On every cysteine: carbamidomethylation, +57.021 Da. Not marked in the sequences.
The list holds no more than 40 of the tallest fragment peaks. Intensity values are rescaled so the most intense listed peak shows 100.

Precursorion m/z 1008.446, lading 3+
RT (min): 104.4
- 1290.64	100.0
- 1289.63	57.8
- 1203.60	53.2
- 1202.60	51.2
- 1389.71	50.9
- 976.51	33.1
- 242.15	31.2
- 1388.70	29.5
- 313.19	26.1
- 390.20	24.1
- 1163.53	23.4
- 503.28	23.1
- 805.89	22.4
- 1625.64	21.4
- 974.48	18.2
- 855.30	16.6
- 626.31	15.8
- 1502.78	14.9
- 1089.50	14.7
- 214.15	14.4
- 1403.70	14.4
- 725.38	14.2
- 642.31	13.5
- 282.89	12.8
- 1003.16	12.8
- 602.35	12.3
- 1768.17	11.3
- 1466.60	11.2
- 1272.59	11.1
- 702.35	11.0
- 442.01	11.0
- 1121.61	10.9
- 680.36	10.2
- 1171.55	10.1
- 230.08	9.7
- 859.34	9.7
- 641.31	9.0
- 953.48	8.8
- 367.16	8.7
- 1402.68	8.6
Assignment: QLAPGMVQQMQSVCTDCN[Deamidated]GEGEVINEK [fairly confident]
Modifications: deamidation on N18
Elemental formula: C121H199N35O47S4
Bonds covered: 9 of 26
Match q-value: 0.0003
Species: Sparus aurata
Neutral mass: 3022.316 Da
Annotation:
214.15,a2
242.15,b2
313.19,b3
390.20,y3
503.28,y4
602.35,y5
641.31,internal PGMVQQ
953.48,b9
974.48,y9
1089.50,y10
1625.64,y14

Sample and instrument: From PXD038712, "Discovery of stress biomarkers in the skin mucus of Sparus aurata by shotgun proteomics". The analysed material came from Sparus aurata. The proteins had been digested by trypsin. MS instrument: Q Exactive.